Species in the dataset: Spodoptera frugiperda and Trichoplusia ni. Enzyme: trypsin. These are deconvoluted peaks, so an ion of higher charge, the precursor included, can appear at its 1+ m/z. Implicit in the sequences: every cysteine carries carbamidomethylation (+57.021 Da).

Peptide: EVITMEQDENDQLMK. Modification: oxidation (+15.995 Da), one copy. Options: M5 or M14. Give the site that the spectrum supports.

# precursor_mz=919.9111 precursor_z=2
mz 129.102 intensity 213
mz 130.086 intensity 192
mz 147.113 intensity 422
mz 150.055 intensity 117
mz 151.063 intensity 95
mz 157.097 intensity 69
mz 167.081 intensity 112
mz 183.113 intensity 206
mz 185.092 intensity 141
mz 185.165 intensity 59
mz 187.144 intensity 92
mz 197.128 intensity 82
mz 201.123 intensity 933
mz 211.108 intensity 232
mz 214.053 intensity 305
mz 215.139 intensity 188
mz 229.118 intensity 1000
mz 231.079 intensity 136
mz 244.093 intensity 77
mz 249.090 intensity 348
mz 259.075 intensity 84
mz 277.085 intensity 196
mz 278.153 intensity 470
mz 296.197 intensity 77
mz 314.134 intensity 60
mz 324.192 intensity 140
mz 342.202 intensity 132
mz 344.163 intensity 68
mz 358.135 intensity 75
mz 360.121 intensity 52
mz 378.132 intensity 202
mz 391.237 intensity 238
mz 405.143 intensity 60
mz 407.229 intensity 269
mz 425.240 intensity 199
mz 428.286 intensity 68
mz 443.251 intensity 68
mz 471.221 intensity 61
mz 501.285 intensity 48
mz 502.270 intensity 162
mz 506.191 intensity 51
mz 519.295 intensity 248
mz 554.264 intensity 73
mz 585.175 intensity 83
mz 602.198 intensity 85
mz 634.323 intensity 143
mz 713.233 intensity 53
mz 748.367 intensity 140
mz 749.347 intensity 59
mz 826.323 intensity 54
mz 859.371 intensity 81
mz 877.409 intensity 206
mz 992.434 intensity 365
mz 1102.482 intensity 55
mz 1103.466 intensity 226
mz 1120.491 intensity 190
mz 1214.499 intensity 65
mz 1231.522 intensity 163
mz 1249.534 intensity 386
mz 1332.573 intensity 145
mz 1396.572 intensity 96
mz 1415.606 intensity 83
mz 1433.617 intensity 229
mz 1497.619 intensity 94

Ion evidence (y2 at 278.153, y8 at 992.434 and y10 at 1249.534) fits M5, not M14. With the modification at M5, the peptide reads EVITM[+15.9949]EQDENDQLMK.

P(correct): 99%
Ion assignments:
y1: 147.11
y2: 278.15
y3: 391.24
y4: 519.30
y5: 634.32
y6: 748.37
y7: 877.41
y8: 992.43
y9: 1120.49
y10: 1249.53
y11: 1396.57
y12: 1497.62
b2: 229.12
b3: 342.20
b4: 443.25
y1-H2O: 129.10
y1-NH3: 130.09
y4-H2O: 501.29
y4-NH3: 502.27
y9-H2O: 1102.48
y9-NH3: 1103.47
y10-H2O: 1231.52
y11-CH4SO: 1332.57
y12-CH4SO: 1433.62
b2-H2O: 211.11
b3-H2O: 324.19
b4-H2O: 425.24
a2: 201.12
internal IT-CO: 187.14
internal IT-H2O: 197.13
internal IT: 215.14
internal TM[+15.9949]-H2O: 231.08
internal QD: 244.09
internal TM[+15.9949]: 249.09
internal M[+15.9949]E-H2O: 259.08
internal M[+15.9949]E: 277.09
internal NDQ: 358.14
internal TM[+15.9949]E-H2O: 360.12
internal TM[+15.9949]E: 378.13
internal M[+15.9949]EQ: 405.14
internal NDQL: 471.22
internal TM[+15.9949]EQ: 506.19